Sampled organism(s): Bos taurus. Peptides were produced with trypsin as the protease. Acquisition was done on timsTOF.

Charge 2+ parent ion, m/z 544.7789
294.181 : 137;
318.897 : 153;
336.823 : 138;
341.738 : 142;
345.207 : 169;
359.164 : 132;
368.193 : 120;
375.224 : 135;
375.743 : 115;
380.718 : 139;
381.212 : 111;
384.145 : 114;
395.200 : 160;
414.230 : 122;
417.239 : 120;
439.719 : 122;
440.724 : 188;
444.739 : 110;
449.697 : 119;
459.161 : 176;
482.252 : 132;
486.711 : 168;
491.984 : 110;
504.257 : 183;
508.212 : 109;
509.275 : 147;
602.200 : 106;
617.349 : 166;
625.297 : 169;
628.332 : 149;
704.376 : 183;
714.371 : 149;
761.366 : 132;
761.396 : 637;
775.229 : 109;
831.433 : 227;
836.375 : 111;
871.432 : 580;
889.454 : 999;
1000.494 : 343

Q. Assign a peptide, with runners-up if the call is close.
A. AQQGSLEIDK, probability 99%

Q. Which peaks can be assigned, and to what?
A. 375.22 (y3) | 381.21 (y7++) | 504.26 (y4) | 617.35 (y5) | 704.38 (y6) | 761.40 (y7) | 871.43 (y8-H2O) | 889.45 (y8) | 1000.49 (y9-NH3)

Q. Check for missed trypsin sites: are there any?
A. There are none.

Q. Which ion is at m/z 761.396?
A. At m/z 761.396: y7, corresponding to the last 7 residues (GSLEIDK), charge 1+.

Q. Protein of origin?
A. Phosphatidate cytidylyltransferase, mitochondrial (TAMM41, Q32L81), residues 228 to 237.